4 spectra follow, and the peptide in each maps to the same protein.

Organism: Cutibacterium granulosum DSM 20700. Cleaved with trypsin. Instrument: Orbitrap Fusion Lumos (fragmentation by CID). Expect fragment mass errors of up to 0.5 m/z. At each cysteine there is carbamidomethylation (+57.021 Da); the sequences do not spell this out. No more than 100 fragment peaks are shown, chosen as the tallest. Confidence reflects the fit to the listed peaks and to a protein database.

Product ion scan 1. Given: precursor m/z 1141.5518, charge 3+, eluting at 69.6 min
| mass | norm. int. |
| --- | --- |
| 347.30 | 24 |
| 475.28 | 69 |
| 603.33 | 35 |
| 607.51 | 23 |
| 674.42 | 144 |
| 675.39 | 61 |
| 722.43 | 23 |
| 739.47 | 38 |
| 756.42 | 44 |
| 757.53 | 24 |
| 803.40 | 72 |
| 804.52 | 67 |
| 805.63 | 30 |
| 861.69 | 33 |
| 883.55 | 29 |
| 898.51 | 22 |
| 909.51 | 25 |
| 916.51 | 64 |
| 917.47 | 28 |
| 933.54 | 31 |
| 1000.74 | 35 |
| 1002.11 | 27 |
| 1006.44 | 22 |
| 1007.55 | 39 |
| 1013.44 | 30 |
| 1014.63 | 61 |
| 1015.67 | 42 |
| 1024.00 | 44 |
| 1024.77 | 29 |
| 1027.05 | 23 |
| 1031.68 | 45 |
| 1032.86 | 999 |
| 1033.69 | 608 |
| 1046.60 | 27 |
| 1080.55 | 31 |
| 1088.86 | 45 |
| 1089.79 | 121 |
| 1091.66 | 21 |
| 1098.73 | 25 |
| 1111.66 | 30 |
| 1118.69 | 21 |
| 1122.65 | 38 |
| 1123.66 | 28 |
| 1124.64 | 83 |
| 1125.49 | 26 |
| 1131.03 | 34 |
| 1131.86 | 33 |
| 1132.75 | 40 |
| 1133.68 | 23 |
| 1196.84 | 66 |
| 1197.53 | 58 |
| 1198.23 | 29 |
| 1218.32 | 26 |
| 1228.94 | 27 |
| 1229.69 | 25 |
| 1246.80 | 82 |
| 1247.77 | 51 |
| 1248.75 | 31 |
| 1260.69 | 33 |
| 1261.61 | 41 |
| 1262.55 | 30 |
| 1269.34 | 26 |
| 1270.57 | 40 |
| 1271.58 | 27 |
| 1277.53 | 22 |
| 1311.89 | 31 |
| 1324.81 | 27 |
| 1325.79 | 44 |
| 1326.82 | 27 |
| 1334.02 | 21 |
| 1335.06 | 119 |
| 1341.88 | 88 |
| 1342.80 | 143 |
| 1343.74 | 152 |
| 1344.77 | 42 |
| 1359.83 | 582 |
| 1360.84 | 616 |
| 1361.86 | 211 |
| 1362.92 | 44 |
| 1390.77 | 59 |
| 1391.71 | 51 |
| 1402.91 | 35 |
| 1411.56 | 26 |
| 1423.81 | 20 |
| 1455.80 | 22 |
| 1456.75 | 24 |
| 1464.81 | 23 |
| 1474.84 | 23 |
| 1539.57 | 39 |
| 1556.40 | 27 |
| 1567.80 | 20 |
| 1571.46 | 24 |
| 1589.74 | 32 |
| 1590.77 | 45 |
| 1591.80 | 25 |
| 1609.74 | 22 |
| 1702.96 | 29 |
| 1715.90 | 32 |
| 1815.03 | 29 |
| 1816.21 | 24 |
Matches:
1. TLVNTNIFQSQIPGGMLSNM[Oxidation]ESQLEAQGAGDR (confidence 0.90)
2. TLVNTNIFQSQIPGGM[Oxidation]LSNMESQLEAQGAGDR (confidence 0.05)
Fragment assignments (top candidate): [(347.30, "y_3"), (475.28, "y_5"), (603.33, "y_6"), (674.42, "y_7"), (803.40, "y_8"), (916.51, "y_9"), (1032.86, "y_20++"), (756.42, "b_7"), (1031.68, "b_9"), (1118.69, "b_10"), (1246.80, "b_11"), (1359.83, "b_12"), (1456.75, "b_13"), (1815.03, "b_17"), (1474.84, "b_27++"), (898.51, "y_9-H2O"), (1590.77, "y_15-H2O"), (739.47, "b_7-NH3"), (1014.63, "b_9-NH3"), (1341.88, "b_12-H2O"), (1342.80, "b_12-NH3"), (675.39, "y_7 M+1"), (757.53, "b_7 M+1"), (917.47, "y_9 M+1"), (1015.67, "b_9-NH3 M+1"), (1247.77, "b_11 M+1"), (1360.84, "b_12 M+1"), (1816.21, "b_17 M+1")]

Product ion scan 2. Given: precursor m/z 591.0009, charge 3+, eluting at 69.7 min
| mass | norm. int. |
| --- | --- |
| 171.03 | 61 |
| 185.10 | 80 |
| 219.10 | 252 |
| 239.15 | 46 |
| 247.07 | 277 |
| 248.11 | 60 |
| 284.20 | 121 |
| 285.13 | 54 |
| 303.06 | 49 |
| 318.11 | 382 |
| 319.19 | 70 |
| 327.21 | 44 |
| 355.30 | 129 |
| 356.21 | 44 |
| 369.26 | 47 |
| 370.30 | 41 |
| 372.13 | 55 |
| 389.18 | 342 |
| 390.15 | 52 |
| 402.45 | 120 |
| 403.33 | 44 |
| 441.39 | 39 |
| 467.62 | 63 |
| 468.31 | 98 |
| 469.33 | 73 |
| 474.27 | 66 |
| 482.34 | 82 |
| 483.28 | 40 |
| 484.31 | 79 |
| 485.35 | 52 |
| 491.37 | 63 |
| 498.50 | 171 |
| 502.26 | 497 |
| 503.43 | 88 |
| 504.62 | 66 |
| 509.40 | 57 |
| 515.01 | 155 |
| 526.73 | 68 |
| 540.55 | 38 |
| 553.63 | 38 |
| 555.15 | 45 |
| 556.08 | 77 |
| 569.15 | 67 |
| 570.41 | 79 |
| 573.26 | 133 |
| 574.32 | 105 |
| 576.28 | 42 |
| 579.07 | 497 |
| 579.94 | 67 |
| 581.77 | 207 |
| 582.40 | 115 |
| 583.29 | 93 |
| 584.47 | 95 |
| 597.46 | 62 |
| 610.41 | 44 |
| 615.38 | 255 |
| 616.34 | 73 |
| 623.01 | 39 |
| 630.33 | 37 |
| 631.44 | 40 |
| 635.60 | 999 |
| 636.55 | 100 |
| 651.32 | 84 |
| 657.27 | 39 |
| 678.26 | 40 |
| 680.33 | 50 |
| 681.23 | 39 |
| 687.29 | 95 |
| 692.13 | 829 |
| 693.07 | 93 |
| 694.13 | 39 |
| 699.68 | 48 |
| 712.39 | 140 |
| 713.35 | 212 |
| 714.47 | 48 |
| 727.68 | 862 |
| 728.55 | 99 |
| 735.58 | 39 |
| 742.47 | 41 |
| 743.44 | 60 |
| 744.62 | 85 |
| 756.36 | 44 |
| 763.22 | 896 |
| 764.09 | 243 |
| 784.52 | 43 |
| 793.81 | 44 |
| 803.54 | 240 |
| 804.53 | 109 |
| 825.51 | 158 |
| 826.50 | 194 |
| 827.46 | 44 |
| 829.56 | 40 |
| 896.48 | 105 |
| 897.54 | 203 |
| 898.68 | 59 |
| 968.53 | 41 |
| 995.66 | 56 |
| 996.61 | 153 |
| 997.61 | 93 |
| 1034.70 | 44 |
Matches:
1. DMAALLKPQPAFDIIK (confidence 0.99)
Fragment assignments: [(803.54, "y_7"), (402.45, "y_7++"), (515.01, "y_9++"), (579.07, "y_10++"), (635.60, "y_11++"), (692.13, "y_12++"), (727.68, "y_13++"), (763.22, "y_14++"), (247.07, "b_2"), (318.11, "b_3"), (389.18, "b_4"), (502.26, "b_5"), (615.38, "b_6"), (743.44, "b_7"), (968.53, "b_9"), (355.30, "y_3-H2O"), (219.10, "a_2"), (356.21, "y_3-H2O M+1"), (390.15, "b_4 M+1"), (503.43, "b_5 M+1"), (616.34, "b_6 M+1"), (804.53, "y_7 M+1")]

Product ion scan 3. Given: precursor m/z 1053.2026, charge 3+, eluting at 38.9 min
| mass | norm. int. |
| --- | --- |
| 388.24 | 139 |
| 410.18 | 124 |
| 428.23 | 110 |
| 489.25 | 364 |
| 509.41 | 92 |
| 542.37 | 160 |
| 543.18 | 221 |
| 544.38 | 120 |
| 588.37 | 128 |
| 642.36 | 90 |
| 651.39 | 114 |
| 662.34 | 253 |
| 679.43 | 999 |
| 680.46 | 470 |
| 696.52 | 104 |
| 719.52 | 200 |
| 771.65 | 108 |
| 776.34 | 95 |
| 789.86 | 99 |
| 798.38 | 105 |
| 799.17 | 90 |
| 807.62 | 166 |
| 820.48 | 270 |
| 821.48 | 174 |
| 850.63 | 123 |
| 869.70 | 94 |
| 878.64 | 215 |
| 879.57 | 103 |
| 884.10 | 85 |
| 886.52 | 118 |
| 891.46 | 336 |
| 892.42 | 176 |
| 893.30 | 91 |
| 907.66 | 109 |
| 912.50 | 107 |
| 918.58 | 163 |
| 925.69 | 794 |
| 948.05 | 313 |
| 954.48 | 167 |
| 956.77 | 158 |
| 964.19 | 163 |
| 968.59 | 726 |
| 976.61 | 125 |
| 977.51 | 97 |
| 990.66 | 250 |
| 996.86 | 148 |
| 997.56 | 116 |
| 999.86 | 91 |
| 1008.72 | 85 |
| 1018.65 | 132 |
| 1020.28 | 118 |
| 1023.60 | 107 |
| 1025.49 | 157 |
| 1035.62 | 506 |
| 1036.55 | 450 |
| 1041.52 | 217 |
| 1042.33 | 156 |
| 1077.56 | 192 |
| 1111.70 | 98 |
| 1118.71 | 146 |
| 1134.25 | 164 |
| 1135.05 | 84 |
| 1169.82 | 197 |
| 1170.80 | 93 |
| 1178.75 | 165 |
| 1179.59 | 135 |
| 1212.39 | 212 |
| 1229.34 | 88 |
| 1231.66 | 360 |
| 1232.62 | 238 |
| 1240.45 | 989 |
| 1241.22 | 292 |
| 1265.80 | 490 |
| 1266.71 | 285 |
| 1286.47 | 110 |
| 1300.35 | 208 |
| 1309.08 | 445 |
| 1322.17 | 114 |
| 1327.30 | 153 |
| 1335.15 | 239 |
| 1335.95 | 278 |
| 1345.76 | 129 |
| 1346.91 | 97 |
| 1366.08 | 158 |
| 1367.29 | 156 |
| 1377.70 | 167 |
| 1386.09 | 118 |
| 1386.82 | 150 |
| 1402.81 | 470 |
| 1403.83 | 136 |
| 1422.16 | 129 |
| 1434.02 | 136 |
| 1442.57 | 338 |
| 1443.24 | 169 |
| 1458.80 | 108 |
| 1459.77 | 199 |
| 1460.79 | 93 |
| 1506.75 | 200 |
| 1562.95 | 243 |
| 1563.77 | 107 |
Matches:
1. GIKENHPDVQINLHCHSTTGVTMVTLQK (confidence 0.99)
Fragment assignments: [(388.24, "y_3"), (489.25, "y_4"), (588.37, "y_5"), (719.52, "y_6"), (820.48, "y_7"), (976.61, "y_9"), (1077.56, "y_10"), (1178.75, "y_11"), (1265.80, "y_12"), (1402.81, "y_13"), (850.63, "y_15++"), (964.19, "y_17++"), (1134.25, "y_20++"), (1240.45, "y_22++"), (1309.08, "y_23++"), (428.23, "b_4"), (542.37, "b_5"), (679.43, "b_6"), (891.46, "b_8"), (1118.71, "b_10"), (1231.66, "b_11"), (1345.76, "b_12"), (1458.80, "b_13"), (878.64, "b_15++"), (1169.82, "b_21++"), (1335.15, "b_24++"), (1442.57, "b_26++"), (651.39, "a_6"), (990.66, "b_9 or b_17++"), (680.46, "b_6 M+1"), (821.48, "y_7 M+1"), (892.42, "b_8 M+1"), (977.51, "y_9 M+1"), (1179.59, "y_11 M+1"), (1232.62, "b_11 M+1"), (1266.71, "y_12 M+1"), (1346.91, "b_12 M+1"), (1403.83, "y_13 M+1")]

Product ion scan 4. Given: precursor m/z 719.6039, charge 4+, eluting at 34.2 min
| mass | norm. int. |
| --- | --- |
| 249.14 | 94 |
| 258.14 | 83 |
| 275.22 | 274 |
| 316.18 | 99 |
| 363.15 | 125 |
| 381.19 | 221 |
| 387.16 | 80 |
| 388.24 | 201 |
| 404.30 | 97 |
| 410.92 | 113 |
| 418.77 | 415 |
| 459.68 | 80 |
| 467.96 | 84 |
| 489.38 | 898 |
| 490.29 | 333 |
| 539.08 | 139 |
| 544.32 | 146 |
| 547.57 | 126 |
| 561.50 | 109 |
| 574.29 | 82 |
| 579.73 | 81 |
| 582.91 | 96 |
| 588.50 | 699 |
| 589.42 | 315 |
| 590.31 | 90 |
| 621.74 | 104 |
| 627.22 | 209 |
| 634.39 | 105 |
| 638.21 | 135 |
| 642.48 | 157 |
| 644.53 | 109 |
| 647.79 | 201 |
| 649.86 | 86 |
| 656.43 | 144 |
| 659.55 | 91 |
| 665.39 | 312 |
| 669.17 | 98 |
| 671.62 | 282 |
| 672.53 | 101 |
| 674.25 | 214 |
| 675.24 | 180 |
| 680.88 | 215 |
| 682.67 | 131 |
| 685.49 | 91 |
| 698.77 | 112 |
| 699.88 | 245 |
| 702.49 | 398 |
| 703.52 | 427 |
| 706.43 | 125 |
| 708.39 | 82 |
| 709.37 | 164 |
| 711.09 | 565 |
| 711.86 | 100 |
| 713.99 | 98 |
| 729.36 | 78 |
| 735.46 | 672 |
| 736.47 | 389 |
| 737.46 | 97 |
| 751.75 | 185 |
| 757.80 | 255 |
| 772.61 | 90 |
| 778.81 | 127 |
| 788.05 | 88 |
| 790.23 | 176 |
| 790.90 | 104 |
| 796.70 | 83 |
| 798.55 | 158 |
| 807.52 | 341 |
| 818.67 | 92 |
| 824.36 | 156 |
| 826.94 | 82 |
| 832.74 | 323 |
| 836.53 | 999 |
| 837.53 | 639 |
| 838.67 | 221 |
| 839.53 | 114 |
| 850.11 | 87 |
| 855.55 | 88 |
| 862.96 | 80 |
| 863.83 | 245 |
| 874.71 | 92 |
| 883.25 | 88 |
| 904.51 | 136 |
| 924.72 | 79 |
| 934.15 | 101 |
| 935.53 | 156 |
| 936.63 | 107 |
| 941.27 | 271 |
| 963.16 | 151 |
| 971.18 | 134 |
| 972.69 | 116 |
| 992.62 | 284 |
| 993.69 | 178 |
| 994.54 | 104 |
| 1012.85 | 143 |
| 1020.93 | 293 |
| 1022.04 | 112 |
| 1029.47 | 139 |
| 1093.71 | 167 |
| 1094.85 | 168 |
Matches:
1. ENHPDVQINLHCHSTTGVTM[Oxidation]VTLQK (confidence 0.99)
Fragment assignments: [(275.22, "y_2"), (388.24, "y_3"), (489.38, "y_4"), (588.50, "y_5"), (735.46, "y_6"), (836.53, "y_7"), (418.77, "y_7++"), (935.53, "y_8"), (992.62, "y_9"), (1093.71, "y_10"), (790.23, "y_14++"), (381.19, "b_3"), (410.92, "b_7++"), (729.36, "b_12++"), (971.18, "b_17++"), (490.29, "y_4 M+1"), (589.42, "y_5 M+1"), (736.47, "y_6 M+1"), (837.53, "y_7 M+1"), (936.63, "y_8 M+1"), (993.69, "y_9 M+1")]

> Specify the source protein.
Oxaloacetate decarboxylase (H641_04583, U1FCV3).

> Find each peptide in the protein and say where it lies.
DMAALLKPQPAFDIIK (177-192), GIKENHPDVQINLHCHSTTGVTMVTLQK (193-220), ENHPDVQINLHCHSTTGVTMVTLQK (196-220), TLVNTNIFQSQIPGGMLSNMESQLEAQGAGDR (287-318).

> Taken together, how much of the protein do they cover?
76 of its 497 residues (15%).